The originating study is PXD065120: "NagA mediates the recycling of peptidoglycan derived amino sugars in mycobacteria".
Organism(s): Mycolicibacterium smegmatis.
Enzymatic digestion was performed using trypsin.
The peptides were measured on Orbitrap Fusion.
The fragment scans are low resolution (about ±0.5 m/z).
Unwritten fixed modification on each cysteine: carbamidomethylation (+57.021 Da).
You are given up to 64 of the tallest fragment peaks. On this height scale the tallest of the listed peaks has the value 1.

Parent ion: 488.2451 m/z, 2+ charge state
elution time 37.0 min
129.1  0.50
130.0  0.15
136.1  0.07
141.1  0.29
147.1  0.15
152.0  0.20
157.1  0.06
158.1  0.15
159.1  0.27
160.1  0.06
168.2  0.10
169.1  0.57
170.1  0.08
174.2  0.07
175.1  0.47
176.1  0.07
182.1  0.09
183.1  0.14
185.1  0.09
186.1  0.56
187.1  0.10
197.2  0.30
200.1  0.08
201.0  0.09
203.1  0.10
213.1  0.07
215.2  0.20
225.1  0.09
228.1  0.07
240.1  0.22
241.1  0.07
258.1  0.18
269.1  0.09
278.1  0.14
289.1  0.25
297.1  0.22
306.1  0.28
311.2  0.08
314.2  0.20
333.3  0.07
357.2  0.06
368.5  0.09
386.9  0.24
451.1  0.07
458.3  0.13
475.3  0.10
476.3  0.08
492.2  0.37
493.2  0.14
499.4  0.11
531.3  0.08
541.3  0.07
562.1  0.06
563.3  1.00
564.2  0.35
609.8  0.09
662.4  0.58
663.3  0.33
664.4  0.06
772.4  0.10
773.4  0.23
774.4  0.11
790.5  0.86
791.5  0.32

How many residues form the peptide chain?
8 residues long.

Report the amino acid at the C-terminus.
R (arginine).

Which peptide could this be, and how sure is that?
GQQVAWMR (0.99)

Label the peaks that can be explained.
m/z 157.1: y1-H2O+
m/z 158.1: a2+ or y1-NH3+
m/z 159.1: imm(W)
m/z 168.2: b2-H2O+
m/z 169.1: b2-NH3+
m/z 175.1: y1+
m/z 186.1: b2+
m/z 289.1: y2-NH3+
m/z 297.1: b3-NH3+
m/z 306.1: y2+
m/z 314.2: b3+
m/z 492.2: y3+
m/z 493.2: y3+ isotope
m/z 563.3: y4+
m/z 564.2: y4+ isotope
m/z 662.4: y5+
m/z 790.5: y6+
m/z 791.5: y6+ isotope

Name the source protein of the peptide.
Large ribosomal subunit assembly factor BipA (typA, I7G6X1), residues 256 to 263.

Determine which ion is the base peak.
That's y4+ at m/z 563.3, in other words the last 4 residues (AWMR), charge 1+.